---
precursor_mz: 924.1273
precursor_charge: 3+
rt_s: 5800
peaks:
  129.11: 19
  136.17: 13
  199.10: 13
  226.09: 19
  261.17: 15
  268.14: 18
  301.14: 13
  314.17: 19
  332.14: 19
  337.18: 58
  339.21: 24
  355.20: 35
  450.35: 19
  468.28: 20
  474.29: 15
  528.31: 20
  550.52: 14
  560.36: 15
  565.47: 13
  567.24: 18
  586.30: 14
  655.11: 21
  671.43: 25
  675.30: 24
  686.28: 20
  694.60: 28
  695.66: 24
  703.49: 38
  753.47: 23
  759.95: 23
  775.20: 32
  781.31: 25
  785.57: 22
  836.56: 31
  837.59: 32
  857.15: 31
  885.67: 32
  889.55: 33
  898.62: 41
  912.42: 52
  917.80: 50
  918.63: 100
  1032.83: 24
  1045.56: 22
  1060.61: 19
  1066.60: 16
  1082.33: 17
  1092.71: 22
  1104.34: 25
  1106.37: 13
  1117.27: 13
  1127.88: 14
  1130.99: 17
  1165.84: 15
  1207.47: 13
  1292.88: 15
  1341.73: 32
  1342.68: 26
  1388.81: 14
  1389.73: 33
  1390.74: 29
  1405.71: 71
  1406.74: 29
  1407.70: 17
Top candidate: MSLVEPQIPGISIPTDTSNM[Oxidation]DLNGPK (confidence 90%)
Monoisotopic mass: 2769.3565 Da; Precursor mass error: +1.3 ppm; Matched intensity: 25%; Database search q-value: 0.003; Protein match: Exosome complex exonuclease RRP44 (DIS3, Q9Y2L1); Position in protein: 925-950; Species: Homo sapiens; Order taken from the database: M1-L3, V4-E5, P6-Q7, P9-S12, P14-T15, T17-D21, L22-N23, G24-K26
Assigned peaks:
y13: 1405.71
b8: 898.62
y13^2: 703.49
y13 isotope: 1406.74
y14^2: 759.95
y10: 1092.71
b7: 785.57
y5: 528.31
b3: 332.14
y1-18: 129.11
b3-18: 314.17
y2-18: 226.09
b5: 560.36
y21^2: 1106.37
y3: 301.14
y11: 1207.47

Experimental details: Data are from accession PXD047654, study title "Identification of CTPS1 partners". The analysed material came from Homo sapiens. The study asks which proteins associate with the CTP synthetase CTPS1. GFP-tagged CTPS1 or GFP alone was stably expressed in CTPS1-knockout HEK293T cells and pulled down with anti-GFP beads for interactor identification by LC-MS/MS, with four independent samples per bait. Sample conditions: strain: HEK293T; material: cells; extract: GFP-Trap immunoprecipitate, on-bead tryptic digest. The sample was digested using trypsin. Acquired on Orbitrap Fusion with HCD. Fragments were measured at unit resolution, so match them within 0.5 m/z.